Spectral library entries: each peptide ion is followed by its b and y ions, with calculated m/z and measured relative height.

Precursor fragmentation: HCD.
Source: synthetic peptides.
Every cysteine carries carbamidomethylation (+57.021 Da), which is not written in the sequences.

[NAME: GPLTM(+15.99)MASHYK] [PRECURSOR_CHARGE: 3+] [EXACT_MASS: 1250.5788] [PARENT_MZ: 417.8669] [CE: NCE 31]
mz & RA & Ion \\
147.113 & 26 & y1 \\
155.081 & 95 & b2 \\
224.121 & 5 & y3++ \\
267.637 & 6 & y4++ \\
268.166 & 9 & b3 \\
303.156 & 4 & y5++ \\
310.176 & 59 & y2 \\
368.676 & 6 & y6++ \\
369.213 & 9 & b4 \\
442.194 & 24 & y7++ \\
447.235 & 28 & y3 \\
492.717 & 48 & y8++ \\
516.249 & 23 & b5 \\
534.267 & 83 & y4 \\
549.260 & 13 & y9++ \\
597.786 & 2 & y10++ \\
605.304 & 90 & y5 \\
647.289 & 6 & b6 \\
718.326 & 8 & b7 \\
736.345 & 100 & y6 \\
883.380 & 26 & y7 \\
984.428 & 10 & y8 \\

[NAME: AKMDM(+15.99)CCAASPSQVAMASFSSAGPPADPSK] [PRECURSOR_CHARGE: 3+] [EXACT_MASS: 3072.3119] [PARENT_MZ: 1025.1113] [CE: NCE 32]
mz & RA & Ion \\
147.113 & 9 & y1 \\
200.139 & 8 & b2 \\
234.145 & 13 & y2 \\
331.198 & 79 & y3 \\
446.225 & 21 & y4 \\
593.242 & 8 & b5 \\
614.314 & 27 & y6 \\
663.751 & 3 & b12++ \\
711.367 & 100 & y7 \\
727.780 & 10 & b13++ \\
753.273 & 7 & b6 \\
768.389 & 85 & y8 \\
777.314 & 22 & b14++ \\
812.833 & 15 & b15++ \\
839.426 & 32 & y9 \\
874.420 & 4 & y18++ \\
878.353 & 5 & b16++ \\
913.303 & 6 & b7 \\
926.458 & 31 & y10 \\
984.341 & 11 & b8 \\
1013.490 & 50 & y11 \\
1055.378 & 21 & b9 \\
1142.410 & 32 & b10 \\
1160.558 & 24 & y12 \\
1247.590 & 41 & y13 \\
1318.627 & 22 & y14 \\
1449.668 & 15 & y15 \\
1520.705 & 14 & y16 \\
1553.621 & 5 & b14 \\
1619.773 & 4 & y17 \\

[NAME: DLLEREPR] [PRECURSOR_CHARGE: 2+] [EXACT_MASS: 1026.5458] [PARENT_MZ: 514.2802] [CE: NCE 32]
mz & RA & Ion \\
175.119 & 10 & y1 \\
229.118 & 10 & b2 \\
272.172 & 100 & y2 \\
279.161 & 13 & y4++ \\
342.202 & 2 & b3 \\
343.683 & 1 & y5++ \\
400.225 & 3 & y6++ \\
401.214 & 2 & y3 \\
456.767 & 50 & y7++ \\
471.245 & 1 & b4 \\
557.315 & 1 & y4 \\
627.346 & 9 & b5 \\
686.358 & 1 & y5 \\
756.389 & 44 & b6 \\
799.442 & 1 & y6 \\
853.441 & 2 & b7 \\

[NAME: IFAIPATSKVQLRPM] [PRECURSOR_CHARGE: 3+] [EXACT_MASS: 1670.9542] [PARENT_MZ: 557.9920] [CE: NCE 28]
mz & RA & Ion \\
247.111 & 3 & y2 \\
261.160 & 19 & b2 \\
332.197 & 27 & b3 \\
403.212 & 2 & y3 \\
436.263 & 1 & y7++ \\
445.281 & 1 & b4 \\
479.779 & 1 & y8++ \\
516.296 & 2 & y4 \\
530.303 & 5 & y9++ \\
565.821 & 3 & y10++ \\
614.348 & 100 & y11++ \\
644.355 & 5 & y5 \\
670.890 & 8 & y12++ \\
706.408 & 17 & y13++ \\
743.423 & 7 & y6 \\
779.942 & 8 & y14++ \\
801.451 & 1 & b8 \\
871.518 & 3 & y7 \\
958.550 & 3 & y8 \\
1059.598 & 2 & y9 \\
1130.635 & 1 & y10 \\
1227.688 & 5 & y11 \\

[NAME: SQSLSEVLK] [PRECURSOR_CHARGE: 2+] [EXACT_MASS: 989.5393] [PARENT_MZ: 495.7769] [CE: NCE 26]
mz & RA & Ion \\
147.113 & 5 & y1 \\
216.098 & 47 & b2 \\
260.197 & 5 & y2 \\
303.130 & 6 & b3 \\
344.716 & 1 & y6++ \\
359.265 & 3 & y3 \\
416.214 & 1 & b4 \\
452.261 & 1 & y8++ \\
488.308 & 2 & y4 \\
503.246 & 1 & b5 \\
575.340 & 16 & y5 \\
688.424 & 16 & y6 \\
731.357 & 1 & b7 \\
775.456 & 100 & y7 \\
844.441 & 1 & b8 \\
903.515 & 1 & y8 \\

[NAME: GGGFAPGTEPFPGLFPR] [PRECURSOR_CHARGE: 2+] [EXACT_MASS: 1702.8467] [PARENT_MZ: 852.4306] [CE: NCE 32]
mz & RA & Ion \\
115.050 & 1 & b2 \\
172.072 & 3 & b3 \\
175.119 & 2 & y1 \\
272.172 & 11 & y2 \\
319.140 & 12 & b4 \\
390.177 & 11 & b5 \\
419.240 & 8 & y3 \\
465.763 & 3 & y8++ \\
487.230 & 2 & b6 \\
530.285 & 1 & y9++ \\
532.324 & 1 & y4 \\
544.251 & 1 & b7 \\
589.346 & 3 & y5 \\
645.299 & 1 & b8 \\
657.846 & 41 & y12++ \\
686.398 & 30 & y6 \\
693.364 & 7 & y13++ \\
774.342 & 2 & b9 \\
833.467 & 5 & y7 \\
930.520 & 100 & y8 \\
1018.463 & 1 & b11 \\
1059.562 & 14 & y9 \\
1160.610 & 9 & y10 \\
1217.631 & 17 & y11 \\
1285.621 & 1 & b14 \\
1314.684 & 89 & y12 \\
1385.721 & 5 & y13 \\

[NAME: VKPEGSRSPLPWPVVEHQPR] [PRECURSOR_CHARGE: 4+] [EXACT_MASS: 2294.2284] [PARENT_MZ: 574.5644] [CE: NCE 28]
mz & RA & Ion \\
175.119 & 2 & y1 \\
228.171 & 18 & b2 \\
256.147 & 2 & b5++ \\
269.148 & 3 & y4++ \\
272.172 & 3 & y2 \\
325.223 & 1 & b3 \\
333.670 & 1 & y5++ \\
351.201 & 1 & b10+++ \\
383.204 & 4 & y6++ \\
383.205 & 4 & y9+++ \\
400.230 & 2 & y3 \\
415.556 & 1 & y10+++ \\
432.738 & 1 & y7++ \\
445.579 & 1 & b12+++ \\
477.930 & 1 & b13+++ \\
481.264 & 28 & y8++ \\
526.298 & 3 & b10++ \\
537.289 & 6 & y4 \\
574.304 & 23 & y9++ \\
574.825 & 42 & b11++ \\
598.320 & 1 & b6 \\
614.664 & 2 & y16+++ \\
622.830 & 6 & y10++ \\
657.678 & 1 & y17+++ \\
666.332 & 6 & y5 \\
667.864 & 6 & b12++ \\
690.029 & 100 & y18+++ \\
716.391 & 1 & b13++ \\
732.727 & 1 & y19+++ \\
765.400 & 10 & y6 \\
765.925 & 2 & b14++ \\
864.469 & 3 & y7 \\
921.492 & 2 & y16++ \\
961.521 & 15 & y8 \\
1147.601 & 1 & y9 \\

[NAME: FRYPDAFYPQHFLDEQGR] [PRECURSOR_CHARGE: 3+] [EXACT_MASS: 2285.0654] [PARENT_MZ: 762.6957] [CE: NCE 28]
mz & RA & Ion \\
175.119 & 11 & y1 \\
245.124 & 7 & y4++ \\
304.177 & 10 & b2 \\
360.199 & 8 & y3 \\
449.216 & 9 & b7++ \\
489.242 & 34 & y4 \\
501.244 & 75 & y8++ \\
530.748 & 9 & b8++ \\
579.274 & 7 & b9++ \\
604.269 & 25 & y5 \\
613.799 & 100 & y10++ \\
643.304 & 7 & b10++ \\
679.320 & 27 & b5 \\
695.331 & 22 & y11++ \\
711.833 & 41 & b11++ \\
717.353 & 63 & y6 \\
750.357 & 25 & b6 \\
785.367 & 28 & b12++ \\
804.384 & 26 & y13++ \\
841.909 & 16 & b13++ \\
864.421 & 79 & y7 \\
897.425 & 60 & b7 \\
899.423 & 31 & b14++ \\
910.424 & 11 & y15++ \\
1001.480 & 49 & y8 \\
1060.489 & 84 & b8 \\
1226.591 & 27 & y10 \\
1285.600 & 38 & b10 \\

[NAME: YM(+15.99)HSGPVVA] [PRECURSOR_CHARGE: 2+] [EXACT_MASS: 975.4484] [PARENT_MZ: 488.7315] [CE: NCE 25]
mz & RA & Ion \\
189.123 & 36 & y2 \\
345.139 & 6 & b6++ \\
394.673 & 40 & b7++ \\
444.208 & 31 & b8++ \\
448.165 & 2 & b3 \\
535.197 & 2 & b4 \\
592.218 & 5 & b5 \\
666.357 & 1 & y7 \\
689.271 & 2 & b6 \\
788.340 & 100 & b7 \\
887.408 & 7 & b8 \\

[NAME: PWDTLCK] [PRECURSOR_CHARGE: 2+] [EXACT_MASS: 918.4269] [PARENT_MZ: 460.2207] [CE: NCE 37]
mz & RA & Ion \\
147.113 & 83 & y1 \\
284.139 & 25 & b2 \\
307.143 & 100 & y2 \\
399.166 & 18 & b3 \\
420.228 & 19 & y3 \\
521.275 & 27 & y4 \\
636.302 & 25 & y5 \\
822.381 & 48 & y6 \\

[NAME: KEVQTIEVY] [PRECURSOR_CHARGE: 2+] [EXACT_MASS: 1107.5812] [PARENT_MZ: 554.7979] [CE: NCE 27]
mz & RA & Ion \\
182.081 & 100 & y1 \\
258.145 & 1 & b2 \\
281.150 & 32 & y2 \\
293.663 & 1 & b5++ \\
350.205 & 8 & b6++ \\
357.213 & 4 & b3 \\
410.192 & 3 & y3 \\
414.727 & 15 & b7++ \\
464.261 & 2 & b8++ \\
485.272 & 4 & b4 \\
523.276 & 1 & y4 \\
586.320 & 7 & b5 \\
624.324 & 1 & y5 \\
699.404 & 12 & b6 \\
752.383 & 1 & y6 \\
828.446 & 46 & b7 \\
851.451 & 1 & y7 \\
927.515 & 31 & b8 \\